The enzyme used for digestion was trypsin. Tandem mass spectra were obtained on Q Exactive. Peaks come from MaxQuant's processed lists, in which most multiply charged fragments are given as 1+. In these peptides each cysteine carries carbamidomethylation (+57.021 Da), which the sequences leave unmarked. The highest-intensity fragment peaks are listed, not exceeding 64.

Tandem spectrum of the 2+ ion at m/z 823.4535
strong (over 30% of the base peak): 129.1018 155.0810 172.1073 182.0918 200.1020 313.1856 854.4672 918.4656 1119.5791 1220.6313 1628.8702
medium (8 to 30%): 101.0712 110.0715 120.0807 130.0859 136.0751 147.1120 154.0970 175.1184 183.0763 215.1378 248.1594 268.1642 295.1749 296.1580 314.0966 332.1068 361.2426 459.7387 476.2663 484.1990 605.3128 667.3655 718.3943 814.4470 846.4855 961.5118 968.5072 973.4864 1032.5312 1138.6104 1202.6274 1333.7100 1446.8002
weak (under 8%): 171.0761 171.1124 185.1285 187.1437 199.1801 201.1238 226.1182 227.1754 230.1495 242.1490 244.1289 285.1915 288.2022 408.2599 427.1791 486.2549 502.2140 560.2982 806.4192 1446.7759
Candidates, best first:
  QAILTSADKLEDLTK | almost certain, 99%
Elemental formula: C71H124N18O26
Precursor neutral mass: 1644.892 Da
Assignments:
147.1120 y1
248.1594 y2
361.2426 y3
476.2663 y4
605.3128 y5
718.3943 y6
846.4855 y7
961.5118 y8
1119.5791 y10
560.2982 y10²⁺
1220.6313 y11
1333.7100 y12
667.3655 y12²⁺
1446.8002 y13
200.1020 b2
313.1856 b3
129.1018 y1-H2O
130.0859 y1-NH3
230.1495 y2-H2O
1202.6274 y11-H2O
182.0918 b2-H2O
183.0763 b2-NH3
295.1749 b3-H2O
296.1580 b3-NH3
408.2599 b4-H2O
101.0712 a1
172.1073 a2
285.1915 a3
814.4470 precursor-H2O²⁺
185.1285 internal-AI
187.1437 internal-LT-CO
199.1801 internal-IL-CO
215.1378 internal-LT
227.1754 internal-IL
244.1289 internal-DK
486.2549 internal-DKLE